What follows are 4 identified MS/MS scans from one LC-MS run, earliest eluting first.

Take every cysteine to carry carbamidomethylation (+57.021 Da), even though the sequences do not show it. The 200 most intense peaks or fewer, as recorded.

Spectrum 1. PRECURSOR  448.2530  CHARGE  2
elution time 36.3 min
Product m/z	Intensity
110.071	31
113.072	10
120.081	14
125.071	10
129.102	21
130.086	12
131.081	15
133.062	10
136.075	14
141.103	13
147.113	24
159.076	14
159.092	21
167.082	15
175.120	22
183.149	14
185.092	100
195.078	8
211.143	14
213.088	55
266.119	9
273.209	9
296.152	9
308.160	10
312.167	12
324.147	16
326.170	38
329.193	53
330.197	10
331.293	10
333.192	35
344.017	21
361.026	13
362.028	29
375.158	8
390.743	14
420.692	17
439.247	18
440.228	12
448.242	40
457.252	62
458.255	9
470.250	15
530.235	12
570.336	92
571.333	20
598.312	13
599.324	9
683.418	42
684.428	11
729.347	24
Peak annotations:
m/z 175.120: y1
m/z 329.193: y3
m/z 457.252: y4
m/z 570.336: y5
m/z 683.418: y6
m/z 390.743: y7 2+
m/z 213.088: b2
m/z 326.170: b3
m/z 439.247: b4
m/z 312.167: y3-NH3
m/z 440.228: y4-NH3
m/z 195.078: b2-H2O
m/z 308.160: b3-H2O
m/z 185.092: a2
m/z 183.149: int PL-CO
m/z 211.143: int PL
m/z 330.197: y3 M+1
m/z 458.255: y4 M+1
m/z 684.428: y6 M+1
Likeliest peptide: DPLLQPGR
Estimated confidence: confident, 99%

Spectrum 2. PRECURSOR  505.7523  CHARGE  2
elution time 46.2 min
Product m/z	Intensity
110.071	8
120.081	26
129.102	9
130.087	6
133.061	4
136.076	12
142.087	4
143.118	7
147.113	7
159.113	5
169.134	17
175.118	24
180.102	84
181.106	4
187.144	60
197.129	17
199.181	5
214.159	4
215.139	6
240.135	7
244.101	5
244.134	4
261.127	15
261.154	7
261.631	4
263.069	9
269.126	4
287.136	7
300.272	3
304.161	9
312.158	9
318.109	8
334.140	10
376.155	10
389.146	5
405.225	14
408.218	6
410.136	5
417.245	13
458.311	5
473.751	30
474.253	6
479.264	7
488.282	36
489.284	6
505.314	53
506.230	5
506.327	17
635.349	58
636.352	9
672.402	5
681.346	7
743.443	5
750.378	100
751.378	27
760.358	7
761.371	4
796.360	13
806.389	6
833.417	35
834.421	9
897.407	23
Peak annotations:
m/z 175.118: y1
m/z 304.161: y2
m/z 417.245: y3
m/z 488.282: y4
m/z 635.349: y5
m/z 750.378: y6
m/z 897.407: y7
m/z 261.127: b2
m/z 376.155: b3
m/z 287.136: y2-NH3
m/z 833.417: y7-CH4SO
m/z 197.129: b2-CH4SO
m/z 473.751: precursor-CH4SO 2+
m/z 263.069: int M[Oxidation]D
m/z 334.140: int DFA
m/z 410.136: int M[Oxidation]DF
m/z 120.081: imm. F
m/z 474.253: precursor-CH4SO 2+ M+1
m/z 489.284: y4 M+1
m/z 636.352: y5 M+1
m/z 751.378: y6 M+1
m/z 834.421: y7-CH4SO M+1
Likeliest peptide: LM[Oxidation]DFAIER
Estimated confidence: confident, 99%

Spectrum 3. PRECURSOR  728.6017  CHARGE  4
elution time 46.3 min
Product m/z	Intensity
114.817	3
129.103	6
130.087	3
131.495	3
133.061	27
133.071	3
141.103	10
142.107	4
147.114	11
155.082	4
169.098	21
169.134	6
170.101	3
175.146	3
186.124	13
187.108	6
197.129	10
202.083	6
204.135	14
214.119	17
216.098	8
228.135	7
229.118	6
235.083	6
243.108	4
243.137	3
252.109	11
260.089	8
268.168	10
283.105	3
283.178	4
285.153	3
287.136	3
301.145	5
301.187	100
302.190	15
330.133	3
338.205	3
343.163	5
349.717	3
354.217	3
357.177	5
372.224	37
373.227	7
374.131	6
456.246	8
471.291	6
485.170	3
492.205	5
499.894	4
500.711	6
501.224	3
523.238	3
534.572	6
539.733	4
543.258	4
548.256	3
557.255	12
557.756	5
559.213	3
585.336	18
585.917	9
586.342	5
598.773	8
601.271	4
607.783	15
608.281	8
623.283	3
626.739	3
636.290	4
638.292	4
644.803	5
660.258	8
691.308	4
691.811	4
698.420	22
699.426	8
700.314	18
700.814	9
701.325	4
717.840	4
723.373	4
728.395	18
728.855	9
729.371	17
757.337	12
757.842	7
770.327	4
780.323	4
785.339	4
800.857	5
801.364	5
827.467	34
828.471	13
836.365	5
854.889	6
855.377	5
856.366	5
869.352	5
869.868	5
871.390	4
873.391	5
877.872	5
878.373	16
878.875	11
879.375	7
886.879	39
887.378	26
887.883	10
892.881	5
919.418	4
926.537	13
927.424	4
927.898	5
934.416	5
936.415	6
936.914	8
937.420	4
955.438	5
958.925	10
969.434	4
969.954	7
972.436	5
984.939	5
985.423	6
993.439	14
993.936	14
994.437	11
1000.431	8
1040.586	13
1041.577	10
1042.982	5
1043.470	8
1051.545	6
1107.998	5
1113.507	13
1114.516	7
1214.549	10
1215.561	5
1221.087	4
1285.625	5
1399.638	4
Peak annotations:
m/z 147.114: y1
m/z 204.135: y2
m/z 301.187: y3
m/z 372.224: y4
m/z 471.291: y5
m/z 585.336: y6
m/z 698.420: y7
m/z 349.717: y7 2+
m/z 827.467: y8
m/z 926.537: y9
m/z 1040.586: y10
m/z 252.109: b2
m/z 638.292: b5
m/z 785.339: b6
m/z 1000.431: b8
m/z 500.711: b8 2+
m/z 1113.507: b9
m/z 557.255: b9 2+
m/z 1214.549: b10
m/z 607.783: b10 2+
m/z 636.290: b11 2+
m/z 1399.638: b12
m/z 700.314: b12 2+
m/z 757.337: b13 2+
m/z 800.857: b14 2+
m/z 886.879: b16 2+
m/z 936.415: b17 2+
m/z 993.439: b18 2+
m/z 1042.982: b19 2+
m/z 129.103: y1-H2O
m/z 130.087: y1-NH3
m/z 186.124: y2-H2O
m/z 187.108: y2-NH3
m/z 283.178: y3-H2O
m/z 354.217: y4-H2O
m/z 235.083: b2-NH3
m/z 492.205: b8-NH3 2+
m/z 548.256: b9-H2O 2+
m/z 598.773: b10-H2O 2+
m/z 691.308: b12-H2O 2+
m/z 691.811: b12-NH3 2+
m/z 877.872: b16-H2O 2+
m/z 878.373: b16-NH3 2+
m/z 927.424: b17-H2O 2+
m/z 927.898: b17-NH3 2+
m/z 984.939: b18-NH3 2+
m/z 141.103: int AP-CO
m/z 155.082: int PG
m/z 169.098: int AP
m/z 202.083: int NS
m/z 214.119: int VN
m/z 216.098: int SQ
m/z 228.135: int IN
m/z 229.118: int VE
m/z 243.108: int QN
m/z 260.089: int SGD
m/z 268.168: int VAP
m/z 287.136: int TGQ
m/z 343.163: int NVE
m/z 357.177: int EIN
m/z 374.131: int NSGD
m/z 456.246: int NVEI
m/z 170.101: int AP M+1
m/z 302.190: y3 M+1
m/z 373.227: y4 M+1
m/z 557.756: b9 2+ M+1
m/z 586.342: y6 M+1
m/z 608.281: b10 2+ M+1
m/z 699.426: y7 M+1
m/z 700.814: b12 2+ M+1
m/z 757.842: b13 2+ M+1
m/z 801.364: b14 2+ M+1
m/z 828.471: y8 M+1
m/z 878.875: b16-NH3 2+ M+1
m/z 879.375: b16-NH3 2+ M+2
m/z 887.378: b16 2+ M+1
m/z 887.883: b16 2+ M+2
m/z 936.914: b17 2+ M+1
m/z 937.420: b17 2+ M+2
m/z 993.936: b18 2+ M+1
m/z 994.437: b18 2+ M+2
m/z 1114.516: b9 M+1
m/z 1215.561: b10 M+1
Likeliest peptide: NHKEEM[Oxidation]SQLTGQNSGDVNVEINVAPGK
Estimated confidence: confident, 99%

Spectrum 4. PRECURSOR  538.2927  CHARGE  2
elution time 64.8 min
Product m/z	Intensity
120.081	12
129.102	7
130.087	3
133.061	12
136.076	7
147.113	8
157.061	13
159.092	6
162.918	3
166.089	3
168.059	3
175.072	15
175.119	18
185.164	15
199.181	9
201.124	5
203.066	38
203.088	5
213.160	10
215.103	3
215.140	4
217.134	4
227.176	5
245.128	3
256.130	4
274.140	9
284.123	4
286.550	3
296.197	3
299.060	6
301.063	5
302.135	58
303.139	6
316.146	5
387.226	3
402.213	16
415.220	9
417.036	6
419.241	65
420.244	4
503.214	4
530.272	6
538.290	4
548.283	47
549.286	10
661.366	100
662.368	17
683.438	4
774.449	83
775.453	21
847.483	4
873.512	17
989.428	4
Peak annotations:
m/z 175.119: y1
m/z 419.241: y3
m/z 548.283: y4
m/z 661.366: y5
m/z 774.449: y6
m/z 873.512: y7
m/z 203.066: b2
m/z 302.135: b3
m/z 415.220: b4
m/z 402.213: y3-NH3
m/z 530.272: y4-H2O
m/z 284.123: b3-H2O
m/z 175.072: a2
m/z 274.140: a3
m/z 387.226: a4
m/z 538.290: precursor 2+
m/z 185.164: int VL-CO
m/z 199.181: int LL-CO
m/z 213.160: int VL
m/z 215.103: int DV
m/z 217.134: int PF-CO
m/z 227.176: int LL
m/z 245.128: int PF
m/z 120.081: imm. F
m/z 303.139: b3 M+1
m/z 420.244: y3 M+1
m/z 549.286: y4 M+1
m/z 662.368: y5 M+1
m/z 775.453: y6 M+1
Likeliest peptide: SDVLLEPFR
Estimated confidence: confident, 99%

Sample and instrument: The sample analysed here came from Homo sapiens. Kidney biopsies from children and adults with idiopathic nephrotic syndrome, classified as minimal change disease or focal segmental glomerulosclerosis across three age groups, were laser-microdissected into glomeruli and tubulointerstitium and analysed by label-free proteomics. The aim was to find proteomic patterns related to histological pattern and age. Conditions of this sample: material: laser-microdissected kidney biopsy tissue (FFPE); clinical group: idiopathic nephrotic syndrome. enzyme=trypsin. Peptides were fragmented with HCD and the spectra were recorded on Orbitrap Exploris 480.